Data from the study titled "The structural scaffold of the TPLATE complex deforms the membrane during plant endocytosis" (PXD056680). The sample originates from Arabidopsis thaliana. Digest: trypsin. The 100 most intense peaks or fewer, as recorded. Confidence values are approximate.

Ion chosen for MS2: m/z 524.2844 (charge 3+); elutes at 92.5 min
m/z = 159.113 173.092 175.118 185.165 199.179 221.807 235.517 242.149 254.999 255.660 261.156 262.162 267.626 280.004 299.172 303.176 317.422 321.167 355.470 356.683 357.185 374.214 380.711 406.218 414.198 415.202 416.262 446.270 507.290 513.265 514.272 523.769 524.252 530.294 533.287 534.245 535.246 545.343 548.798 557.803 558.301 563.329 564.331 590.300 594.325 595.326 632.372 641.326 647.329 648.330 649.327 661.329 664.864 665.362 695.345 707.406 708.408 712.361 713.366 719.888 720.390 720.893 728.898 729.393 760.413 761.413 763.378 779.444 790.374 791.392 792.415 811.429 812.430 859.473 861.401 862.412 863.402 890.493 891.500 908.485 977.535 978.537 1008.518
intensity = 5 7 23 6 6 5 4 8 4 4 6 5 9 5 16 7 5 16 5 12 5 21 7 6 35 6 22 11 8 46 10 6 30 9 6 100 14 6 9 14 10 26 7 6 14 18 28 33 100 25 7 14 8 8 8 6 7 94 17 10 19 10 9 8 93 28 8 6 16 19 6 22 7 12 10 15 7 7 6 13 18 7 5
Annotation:
y1 +R: 175.118
y2 +Q: 303.176
y3 +A: 374.214
y4 +C(+57.02): 534.245
y4^2: 267.626
y5 +L: 647.329
y6 +L: 760.413
y6^2: 380.711
y7 +V: 859.473
b2 +(+57.02)-LQ: 299.172
b3 +D: 414.198
b4 +V: 513.265
b5 +Q: 641.326
b6 +A: 712.361
b7 +V: 811.429
b3 13C: 415.202
b4 13C: 514.272
y4 13C: 535.246
y5 13C: 648.330
b6 13C: 713.366
y6 13C: 761.413
b7 13C: 812.430
Peptide call: (+57.02)-LQDVQAVLLC(+57.02)AQR
Estimated probability: 70%
Also possible: LQD(+57.02)VQAVLLC(+57.02)AQR (prob. 5%); none of these (prob. 25%)
Same sequence; the site is what is uncertain.